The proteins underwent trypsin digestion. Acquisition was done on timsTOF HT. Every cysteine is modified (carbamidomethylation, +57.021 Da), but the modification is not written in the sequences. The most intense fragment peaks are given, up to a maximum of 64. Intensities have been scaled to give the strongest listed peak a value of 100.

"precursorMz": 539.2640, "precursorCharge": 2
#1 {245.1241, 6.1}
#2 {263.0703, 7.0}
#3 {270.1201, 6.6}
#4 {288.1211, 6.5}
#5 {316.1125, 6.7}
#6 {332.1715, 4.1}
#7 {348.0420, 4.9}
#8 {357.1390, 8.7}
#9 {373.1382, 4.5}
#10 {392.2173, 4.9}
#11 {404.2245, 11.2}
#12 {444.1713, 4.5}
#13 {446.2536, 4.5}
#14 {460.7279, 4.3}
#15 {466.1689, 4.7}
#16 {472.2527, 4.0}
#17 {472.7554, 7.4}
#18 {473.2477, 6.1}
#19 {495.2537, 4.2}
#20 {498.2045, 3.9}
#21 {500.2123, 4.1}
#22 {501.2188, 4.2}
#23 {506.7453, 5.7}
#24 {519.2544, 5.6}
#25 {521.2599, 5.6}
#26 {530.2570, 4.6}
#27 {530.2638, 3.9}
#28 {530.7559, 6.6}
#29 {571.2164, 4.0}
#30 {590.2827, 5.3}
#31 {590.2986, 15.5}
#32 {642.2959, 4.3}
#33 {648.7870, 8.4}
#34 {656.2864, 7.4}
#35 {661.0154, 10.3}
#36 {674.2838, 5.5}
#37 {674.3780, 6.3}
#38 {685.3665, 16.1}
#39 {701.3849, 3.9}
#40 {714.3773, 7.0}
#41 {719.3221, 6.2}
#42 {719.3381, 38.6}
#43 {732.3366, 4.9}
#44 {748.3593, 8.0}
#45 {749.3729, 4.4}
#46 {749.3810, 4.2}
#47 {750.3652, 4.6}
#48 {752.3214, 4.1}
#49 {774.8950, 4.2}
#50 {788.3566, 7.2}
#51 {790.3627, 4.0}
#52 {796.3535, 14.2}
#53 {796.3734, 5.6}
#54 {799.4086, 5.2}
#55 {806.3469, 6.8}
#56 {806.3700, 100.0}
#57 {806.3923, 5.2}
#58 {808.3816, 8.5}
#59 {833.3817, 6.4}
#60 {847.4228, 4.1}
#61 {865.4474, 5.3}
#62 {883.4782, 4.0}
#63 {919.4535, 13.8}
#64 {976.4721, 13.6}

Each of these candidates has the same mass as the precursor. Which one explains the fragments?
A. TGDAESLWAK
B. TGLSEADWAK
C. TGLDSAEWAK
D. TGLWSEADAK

B - TGLSEADWAK. Looking at matched b and y ions, we get 3 for A, 7 for B, 4 for C and 3 for D.

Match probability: 0.99
Fragment ions:
404.22 y3 +WAK
519.25 y4 +D
590.30 y5 +A
719.34 y6 +E
806.37 y7 +S
919.45 y8 +L
976.47 y9 +G
788.36 y7-H2O
656.29 b7-H2O
530.26 p-H2O++
530.76 p-NH3++
288.12 internal SEA
316.11 internal EAD